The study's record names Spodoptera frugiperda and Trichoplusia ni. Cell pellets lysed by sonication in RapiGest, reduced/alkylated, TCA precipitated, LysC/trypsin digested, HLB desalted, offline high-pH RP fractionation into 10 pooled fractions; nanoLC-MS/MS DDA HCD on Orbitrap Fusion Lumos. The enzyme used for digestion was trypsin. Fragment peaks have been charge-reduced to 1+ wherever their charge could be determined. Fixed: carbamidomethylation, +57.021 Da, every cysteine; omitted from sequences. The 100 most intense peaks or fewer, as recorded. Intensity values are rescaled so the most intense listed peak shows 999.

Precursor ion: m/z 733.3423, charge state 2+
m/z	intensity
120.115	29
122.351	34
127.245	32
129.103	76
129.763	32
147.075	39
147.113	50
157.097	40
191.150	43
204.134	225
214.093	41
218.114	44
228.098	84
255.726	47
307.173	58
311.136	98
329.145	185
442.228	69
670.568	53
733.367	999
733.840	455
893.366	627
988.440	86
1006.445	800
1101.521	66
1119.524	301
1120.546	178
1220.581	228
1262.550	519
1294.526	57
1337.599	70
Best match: GSTTLIYNSTSDGK with a sodium ion in place of a proton (+21.982 Da); the site is not settled
Estimated confidence: tentative
Fragment assignments: y(1) 147.113, y(2) 204.134, y(8) 893.366, y(9) 1006.445, y(10) 1119.524, y(11) 1220.581, b(12) 1262.550, y(1)-H2O 129.103, y(9)-H2O 988.440, y(10)-H2O 1101.521, b(3)-H2O 228.098, b(4)-H2O 329.145, b(5)-H2O 442.228, a(3) 218.114